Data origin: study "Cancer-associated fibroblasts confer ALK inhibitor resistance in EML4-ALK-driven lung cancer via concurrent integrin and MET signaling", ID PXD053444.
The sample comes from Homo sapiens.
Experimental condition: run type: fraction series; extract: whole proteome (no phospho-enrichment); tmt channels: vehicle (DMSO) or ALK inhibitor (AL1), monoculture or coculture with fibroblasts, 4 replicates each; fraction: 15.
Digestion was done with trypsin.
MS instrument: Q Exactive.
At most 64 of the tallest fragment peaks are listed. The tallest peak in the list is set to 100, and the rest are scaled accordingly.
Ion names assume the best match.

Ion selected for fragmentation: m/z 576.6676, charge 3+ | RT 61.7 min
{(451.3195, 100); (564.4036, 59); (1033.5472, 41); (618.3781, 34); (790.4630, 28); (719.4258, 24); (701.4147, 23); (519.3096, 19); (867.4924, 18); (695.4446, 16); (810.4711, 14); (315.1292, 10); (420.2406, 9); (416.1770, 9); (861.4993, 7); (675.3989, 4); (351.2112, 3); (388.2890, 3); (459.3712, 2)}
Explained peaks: 451.3195 (y1 +K[TMTpro]), 564.4036 (y2 +L), 695.4446 (y3 +M), 810.4711 (y4 +D), 867.4924 (y5 +G), 420.2406 (b1 +[TMTpro]-D), 519.3096 (b2 +V), 618.3781 (b3 +V), 719.4258 (b4 +T), 790.4630 (b5 +A), 861.4993 (b6 +A), 1033.5472 (b8 +GD), 701.4147 (b4-H2O), 315.1292 (internal-AAGD)
Proposed peptides:
1. [TMTpro]-DVVTAAGDMLK[TMTpro], very strong
Chemical formula: C63[13C]14H132N14[15N]4O23S
Precursor error: +1.5 ppm
Bonds covered: 10 of 10
Source protein: Prosaposin (PSAP, P07602)
Position in protein: 68-78
Taxon: Homo sapiens